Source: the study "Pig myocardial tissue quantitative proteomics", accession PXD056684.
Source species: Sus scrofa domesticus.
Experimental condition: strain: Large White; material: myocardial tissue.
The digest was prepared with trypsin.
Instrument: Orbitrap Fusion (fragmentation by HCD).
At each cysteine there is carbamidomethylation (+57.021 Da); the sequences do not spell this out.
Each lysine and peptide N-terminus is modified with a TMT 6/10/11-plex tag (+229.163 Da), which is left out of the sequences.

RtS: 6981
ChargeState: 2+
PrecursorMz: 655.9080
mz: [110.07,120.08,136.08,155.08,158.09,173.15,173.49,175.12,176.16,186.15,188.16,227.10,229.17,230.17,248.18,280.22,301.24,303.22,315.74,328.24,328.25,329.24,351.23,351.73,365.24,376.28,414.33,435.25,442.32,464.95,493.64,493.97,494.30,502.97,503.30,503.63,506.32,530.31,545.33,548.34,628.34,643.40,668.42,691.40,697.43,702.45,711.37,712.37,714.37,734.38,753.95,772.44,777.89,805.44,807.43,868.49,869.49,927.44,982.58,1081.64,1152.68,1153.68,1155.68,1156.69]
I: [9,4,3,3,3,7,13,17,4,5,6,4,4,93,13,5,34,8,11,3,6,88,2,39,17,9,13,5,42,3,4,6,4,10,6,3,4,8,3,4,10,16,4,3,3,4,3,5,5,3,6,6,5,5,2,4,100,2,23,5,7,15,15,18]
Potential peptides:
1. VIPELN(-nh3)GK [likely]
Neutral mass: 1309.801 Da
Peak labels: 376.28 y1, 530.31 y3, 643.40 y4, 772.44 y5, 869.49 y6, 435.25 y6^2, 982.58 y7, 329.24 b1, 442.32 b2, 668.42 b4, 301.24 a1, 414.33 a2, 227.10 internal-PE, 230.17 cleaved tag